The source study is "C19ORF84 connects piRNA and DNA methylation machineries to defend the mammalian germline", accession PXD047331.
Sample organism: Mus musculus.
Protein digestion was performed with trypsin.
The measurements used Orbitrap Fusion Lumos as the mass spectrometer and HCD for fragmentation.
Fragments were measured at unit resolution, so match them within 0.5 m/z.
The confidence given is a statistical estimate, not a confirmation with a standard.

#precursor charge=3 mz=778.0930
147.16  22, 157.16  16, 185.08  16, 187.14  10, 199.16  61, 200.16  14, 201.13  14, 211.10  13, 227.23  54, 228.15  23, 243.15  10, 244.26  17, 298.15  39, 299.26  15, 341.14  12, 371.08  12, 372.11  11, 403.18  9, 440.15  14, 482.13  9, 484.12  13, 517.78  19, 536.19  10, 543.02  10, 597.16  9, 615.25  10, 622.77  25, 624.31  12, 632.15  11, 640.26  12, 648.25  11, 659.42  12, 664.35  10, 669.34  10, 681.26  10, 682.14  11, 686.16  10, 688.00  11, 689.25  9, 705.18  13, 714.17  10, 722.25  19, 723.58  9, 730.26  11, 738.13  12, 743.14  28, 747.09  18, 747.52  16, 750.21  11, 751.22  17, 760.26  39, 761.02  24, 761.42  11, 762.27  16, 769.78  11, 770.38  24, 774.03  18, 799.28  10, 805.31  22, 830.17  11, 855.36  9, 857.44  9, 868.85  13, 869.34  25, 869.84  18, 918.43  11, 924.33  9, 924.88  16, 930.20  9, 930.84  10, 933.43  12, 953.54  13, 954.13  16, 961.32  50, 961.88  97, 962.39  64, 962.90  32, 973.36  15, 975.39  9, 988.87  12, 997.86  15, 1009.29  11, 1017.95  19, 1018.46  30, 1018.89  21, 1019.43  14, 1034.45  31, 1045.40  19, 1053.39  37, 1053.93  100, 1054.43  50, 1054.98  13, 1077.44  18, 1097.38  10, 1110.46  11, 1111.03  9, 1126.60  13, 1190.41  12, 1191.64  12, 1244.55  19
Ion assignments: y1 = 147.16 | a2 = 199.16 | b2 = 227.23 | y2 = 244.26 | b3 = 298.15 | y5 = 648.25 | b13²⁺ = 686.16 | y6 = 747.52 | y17²⁺ = 961.88 | y8 = 962.39 | y19²⁺ = 1053.93 | y9 = 1077.44 | y20²⁺ = 1110.46
Proposed peptides:
* LLALGQGAW(+3.99)DLIDSQVFKEPK | 0.80
Precursor neutral mass: 2331.257 Da